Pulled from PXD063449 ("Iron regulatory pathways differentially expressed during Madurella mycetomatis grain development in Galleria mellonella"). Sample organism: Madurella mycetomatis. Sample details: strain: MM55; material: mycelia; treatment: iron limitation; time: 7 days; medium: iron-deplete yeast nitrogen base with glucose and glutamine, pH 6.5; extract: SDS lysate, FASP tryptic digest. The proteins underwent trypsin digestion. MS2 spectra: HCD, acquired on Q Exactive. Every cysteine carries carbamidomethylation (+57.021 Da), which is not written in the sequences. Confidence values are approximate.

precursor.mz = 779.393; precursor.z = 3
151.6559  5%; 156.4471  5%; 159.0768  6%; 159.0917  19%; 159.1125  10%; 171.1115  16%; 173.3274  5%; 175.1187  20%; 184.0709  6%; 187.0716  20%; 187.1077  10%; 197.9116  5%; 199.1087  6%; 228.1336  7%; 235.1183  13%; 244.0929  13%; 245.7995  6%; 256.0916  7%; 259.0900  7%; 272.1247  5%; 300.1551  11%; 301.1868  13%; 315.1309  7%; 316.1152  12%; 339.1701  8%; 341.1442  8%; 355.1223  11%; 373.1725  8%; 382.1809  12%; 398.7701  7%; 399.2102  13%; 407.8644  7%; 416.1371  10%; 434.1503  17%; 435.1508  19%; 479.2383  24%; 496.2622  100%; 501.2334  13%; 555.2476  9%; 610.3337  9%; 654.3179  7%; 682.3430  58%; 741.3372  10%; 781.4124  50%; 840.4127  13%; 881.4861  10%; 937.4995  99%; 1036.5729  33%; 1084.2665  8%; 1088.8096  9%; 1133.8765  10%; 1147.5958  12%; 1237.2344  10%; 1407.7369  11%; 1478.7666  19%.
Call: LGEEGSVSVADQQVGVVWPHSR [high]
PTMs: none; Molecular formula: C101H158N30O34; Backbone bonds with an ion: 10 of 21; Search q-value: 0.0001
Peak identities:
internal GE-28	159.0768
imm(W)	159.0917
internal SV-28	159.1125
b2	171.1115
y1	175.1187
internal GE	187.0716
internal SV	187.1077
internal QV	228.1336
internal PH	235.1183
internal DQ	244.0929
b3	300.1551
internal ADQ	315.1309
internal GEE	316.1152
internal EGSV	373.1725
y3-17	382.1809
y3	399.2102
y4-17	479.2383
y4	496.2622
b6-18	555.2476
b7-18	654.3179
y5	682.3430
b8-18	741.3372
y6	781.4124
b9-18	840.4127
y8	937.4995
y9	1036.5729
y10-17	1147.5958
y13	1478.7666